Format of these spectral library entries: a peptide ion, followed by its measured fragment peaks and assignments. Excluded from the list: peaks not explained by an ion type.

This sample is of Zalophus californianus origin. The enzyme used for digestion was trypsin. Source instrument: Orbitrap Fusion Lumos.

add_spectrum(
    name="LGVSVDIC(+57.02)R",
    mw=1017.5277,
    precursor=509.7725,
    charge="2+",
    mzs=[143.118, 171.113, 175.119, 226.119, 244.130, 270.182, 302.136, 318.125, 335.152, 339.204, 357.218, 431.209, 448.236, 546.239, 563.264, 662.332, 731.354, 749.365, 848.434, 887.444, 905.456],
    intensities=[49, 171, 107, 25, 40, 36, 48, 95, 37, 77, 31, 29, 323, 30, 337, 255, 31, 999, 144, 22, 472],
    annotation=["a2+", "b2+", "y1+", "internal GVS-H2O", "internal GVS", "b3+", "internal SVD", "y2-NH3+", "y2+", "b4-H2O+", "b4+", "y3-NH3+", "y3+", "y4-NH3+", "y4+", "y5+", "y6-H2O+", "y6+", "y7+", "y8-H2O+", "y8+"]
)
Match probability: 99%

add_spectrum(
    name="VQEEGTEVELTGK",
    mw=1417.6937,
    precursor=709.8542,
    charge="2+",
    mzs=[101.071, 102.055, 129.103, 147.113, 186.124, 200.140, 204.135, 211.108, 213.088, 228.135, 231.099, 240.099, 258.109, 305.183, 340.155, 357.179, 417.162, 418.268, 529.300, 547.313, 627.266, 646.379, 651.316, 775.423, 876.469, 933.495, 1044.520, 1062.537, 1173.565, 1191.579, 1302.606],
    intensities=[53, 33, 108, 76, 53, 85, 339, 563, 73, 999, 95, 58, 170, 489, 65, 209, 81, 361, 100, 390, 107, 342, 281, 212, 86, 505, 110, 362, 271, 738, 144],
    annotation=["imm Q", "imm E", "y1-H2O+", "y1+", "y2-H2O+", "a2+", "y2+", "b2-NH3+", "internal TE-H2O", "b2+", "internal TE", "internal QE-H2O", "internal QE", "y3+", "b3-NH3+", "b3+", "internal EEGT", "y4+", "y5-H2O+", "y5+", "b6-NH3+", "y6+", "y12-H2O++", "y7+", "y8+", "y9+", "y10-H2O+", "y10+", "y11-H2O+", "y11+", "y12-NH3+"]
)
Match probability: 99%

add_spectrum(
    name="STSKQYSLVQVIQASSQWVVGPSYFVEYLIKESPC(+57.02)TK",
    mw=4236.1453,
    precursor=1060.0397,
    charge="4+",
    mzs=[101.070, 120.080, 129.102, 136.075, 159.091, 200.103, 200.139, 216.098, 216.134, 224.103, 228.134, 242.114, 242.150, 258.160, 286.155, 313.187, 341.219, 348.156, 402.179, 489.212, 495.227, 497.766, 505.246, 532.272, 561.796, 592.279, 611.329, 695.340, 703.313, 721.322, 723.341, 764.366, 782.372, 849.419, 877.448, 895.457, 962.504, 976.516, 980.996, 981.498, 994.524, 1009.506, 1010.008, 1075.584, 1105.567, 1108.573, 1109.076, 1122.584, 1221.651, 1238.650, 1334.736, 1367.695, 1466.765, 1613.834, 1614.839],
    intensities=[352, 221, 385, 405, 327, 174, 175, 233, 161, 133, 501, 153, 299, 260, 232, 135, 276, 142, 173, 179, 141, 182, 945, 261, 315, 653, 270, 275, 139, 446, 180, 142, 285, 999, 188, 675, 673, 179, 277, 429, 601, 649, 875, 470, 162, 149, 274, 458, 440, 465, 220, 562, 422, 313, 389],
    annotation=["imm Q", "imm F", "y1-H2O+", "imm Y", "imm W", "internal QA", "internal VQ-CO", "internal SQ", "internal SK", "internal GPS-H2O", "internal VQ", "internal GPS", "internal IQ", "internal WV-CO", "internal WV", "internal IQA", "internal LVQ", "internal PSY", "internal SQW", "internal SSQW", "internal PSYF", "b9++", "y4+", "b5+", "b10++", "y5+", "b11++", "b6+", "y6-H2O+", "y6+", "internal PSYFVE", "b7-H2O+", "b7+", "y7+", "b8-H2O+", "b8+", "y8+", "b9-H2O+", "y16++", "y16++ M+1", "b9+", "y17++", "y17++ M+1", "y9+", "b10-NH3+", "y19++", "y19++ M+1", "b10+", "b11+", "y10+", "b12+", "y11+", "y12+", "y13+", "y13+ M+1"]
)
Match probability: 99%